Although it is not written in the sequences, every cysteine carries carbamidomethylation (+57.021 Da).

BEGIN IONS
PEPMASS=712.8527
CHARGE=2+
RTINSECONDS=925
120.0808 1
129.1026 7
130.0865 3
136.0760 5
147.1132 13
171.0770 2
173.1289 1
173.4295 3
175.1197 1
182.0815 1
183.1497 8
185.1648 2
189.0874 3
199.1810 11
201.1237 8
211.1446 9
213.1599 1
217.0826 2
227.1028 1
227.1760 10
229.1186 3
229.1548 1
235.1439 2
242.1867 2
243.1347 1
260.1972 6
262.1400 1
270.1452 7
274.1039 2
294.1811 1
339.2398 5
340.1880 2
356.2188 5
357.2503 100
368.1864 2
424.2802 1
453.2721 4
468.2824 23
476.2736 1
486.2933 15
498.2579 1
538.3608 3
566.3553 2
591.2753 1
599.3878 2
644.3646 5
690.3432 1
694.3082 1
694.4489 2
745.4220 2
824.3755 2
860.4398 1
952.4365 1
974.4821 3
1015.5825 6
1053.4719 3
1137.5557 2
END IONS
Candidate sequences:
1) STVYNDTPATIDK	probable, 85%
2) STVYNDTPATLDK	outside chance, 15%
PTMs: none
Explained intensity: 17%
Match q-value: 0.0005
Measured neutral mass: 1423.691 Da
Fragment matches (top candidate):
y1-18	129.1026
y1-17	130.0865
Y immonium	136.0760
y1	147.1132
b2-18	171.0770
b2	189.0874
y2	262.1400
b3-18	270.1452
y4	476.2736
y6	644.3646
y8	860.4398
y9	974.4821
y10	1137.5557

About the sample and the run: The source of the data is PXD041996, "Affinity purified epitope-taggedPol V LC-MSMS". The biological material was derived from Arabidopsis thaliana. The sample: strain: T87 cell line; material: cultured cells; genotype: stably expressing 3xFLAG-10xHis-NRPE1 and GFP; extract: anti-FLAG affinity purified Pol V complex; medium: JPL3 medium. Digestion enzyme: trypsin. Acquisition: HCD on Q Exactive.